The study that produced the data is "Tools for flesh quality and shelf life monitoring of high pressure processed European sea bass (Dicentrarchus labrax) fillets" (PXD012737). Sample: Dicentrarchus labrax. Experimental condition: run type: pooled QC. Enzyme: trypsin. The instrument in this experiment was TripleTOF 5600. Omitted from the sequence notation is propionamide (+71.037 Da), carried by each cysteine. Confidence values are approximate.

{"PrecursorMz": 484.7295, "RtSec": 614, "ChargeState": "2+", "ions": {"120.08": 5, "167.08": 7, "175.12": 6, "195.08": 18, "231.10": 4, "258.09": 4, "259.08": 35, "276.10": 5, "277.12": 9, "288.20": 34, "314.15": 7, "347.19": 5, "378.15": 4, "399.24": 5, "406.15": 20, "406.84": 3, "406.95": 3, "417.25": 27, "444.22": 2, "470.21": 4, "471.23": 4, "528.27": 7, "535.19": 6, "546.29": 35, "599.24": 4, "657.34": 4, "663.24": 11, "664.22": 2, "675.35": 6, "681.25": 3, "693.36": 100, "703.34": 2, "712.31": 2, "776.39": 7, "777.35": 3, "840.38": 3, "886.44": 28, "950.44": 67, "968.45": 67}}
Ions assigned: 120.08 Imm-F, 175.12 y1, 258.09 b2-H2O, 259.08 b2-NH3, 276.10 b2, 288.20 y2, 347.19 y5++, 399.24 y3-H2O, 406.15 b3-NH3, 417.25 y3, 528.27 y4-H2O, 535.19 b4-NH3, 546.29 y4, 663.24 b5-H2O, 664.22 b5-NH3, 675.35 y5-H2O, 681.25 b5, 693.36 y5, 776.39 y6-CH4SO, 840.38 y6, 968.45 p
First choice: QM[Oxidation]FEELR
Probability correct: 0.99
Chemical formula: C41H65N11O14S
Precursor mass error: +1.2 ppm
Matched intensity: 69%
Bonds covered: 6 of 6
Residues the ladder does not order: none